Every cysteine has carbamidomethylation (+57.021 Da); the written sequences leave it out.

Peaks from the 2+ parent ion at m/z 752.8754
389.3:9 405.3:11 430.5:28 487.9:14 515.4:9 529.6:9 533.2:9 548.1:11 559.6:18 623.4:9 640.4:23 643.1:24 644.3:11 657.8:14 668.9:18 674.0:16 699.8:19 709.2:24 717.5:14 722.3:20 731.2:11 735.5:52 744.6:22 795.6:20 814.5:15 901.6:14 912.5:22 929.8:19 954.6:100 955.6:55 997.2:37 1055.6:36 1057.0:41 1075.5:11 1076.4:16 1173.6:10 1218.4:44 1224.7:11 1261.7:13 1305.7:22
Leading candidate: AQSYTPALNEPWK
Confidence: very high
Molecular formula: C69H101N17O21 | Precursor mass error: +0.3 ppm | Explained intensity: 38% | From protein: glucan 1,3-beta-glucosidase (M408DRAFT_38339, A0A0C3ASI1) | Taxon: Serendipita vermifera | Neutral mass: 1503.736 Da | Order not shown by the fragments: P6-E10, P11-K13
Marked peaks: 430.5 (y3), 954.6 (y8), 1055.6 (y9), 1218.4 (y10), 1305.7 (y11), 717.5 (y12++), 1075.5 (b10), 533.2 (b5-H2O), 814.5 (b8-H2O), 955.6 (y8 13C)

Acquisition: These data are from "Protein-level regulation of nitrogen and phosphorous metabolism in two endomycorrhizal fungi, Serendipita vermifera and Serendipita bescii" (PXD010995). Organism: Serendipita vermifera MAFF 305830. Sample conditions: method: 2D LC-MS/MS, LTQ Orbitrap. The proteins had been digested by trypsin. Expect fragment mass errors of up to 0.5 m/z.